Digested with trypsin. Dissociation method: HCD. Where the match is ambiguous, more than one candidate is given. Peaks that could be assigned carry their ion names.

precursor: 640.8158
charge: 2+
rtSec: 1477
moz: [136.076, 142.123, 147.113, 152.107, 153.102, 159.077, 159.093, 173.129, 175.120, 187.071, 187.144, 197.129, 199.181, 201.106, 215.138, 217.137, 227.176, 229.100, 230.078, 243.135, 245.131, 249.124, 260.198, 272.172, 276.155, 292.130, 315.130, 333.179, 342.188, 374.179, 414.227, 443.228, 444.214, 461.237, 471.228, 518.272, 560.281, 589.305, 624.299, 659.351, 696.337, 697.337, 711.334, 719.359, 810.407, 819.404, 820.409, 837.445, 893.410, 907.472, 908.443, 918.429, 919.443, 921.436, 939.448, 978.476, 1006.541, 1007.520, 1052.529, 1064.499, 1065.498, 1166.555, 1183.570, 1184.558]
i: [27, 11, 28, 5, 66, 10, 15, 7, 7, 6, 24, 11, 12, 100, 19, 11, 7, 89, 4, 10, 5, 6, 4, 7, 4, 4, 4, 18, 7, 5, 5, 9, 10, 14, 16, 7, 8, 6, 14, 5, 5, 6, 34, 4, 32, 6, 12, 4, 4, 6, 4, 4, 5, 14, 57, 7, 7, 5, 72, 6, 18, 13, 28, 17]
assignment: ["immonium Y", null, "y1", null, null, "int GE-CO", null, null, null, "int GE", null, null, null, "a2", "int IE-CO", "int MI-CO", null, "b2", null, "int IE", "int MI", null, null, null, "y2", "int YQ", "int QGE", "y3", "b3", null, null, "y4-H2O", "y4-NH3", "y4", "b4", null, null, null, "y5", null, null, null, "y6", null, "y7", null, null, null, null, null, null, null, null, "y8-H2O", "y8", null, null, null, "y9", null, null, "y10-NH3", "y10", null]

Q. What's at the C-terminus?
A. K (lysine).

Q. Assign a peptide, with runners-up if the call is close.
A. PMIEVSYQGEK (very high, 99%)

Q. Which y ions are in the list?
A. y1, y2, y3, y4, y5, y6, y7, y8, y9 and y10.

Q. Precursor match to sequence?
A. Theoretical m/z 640.8132; mass error +4.1 ppm.

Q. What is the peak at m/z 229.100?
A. Identity of m/z 229.100: b2 - the first 2 residues (PM), charge 1+.

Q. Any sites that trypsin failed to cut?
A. No missed sites.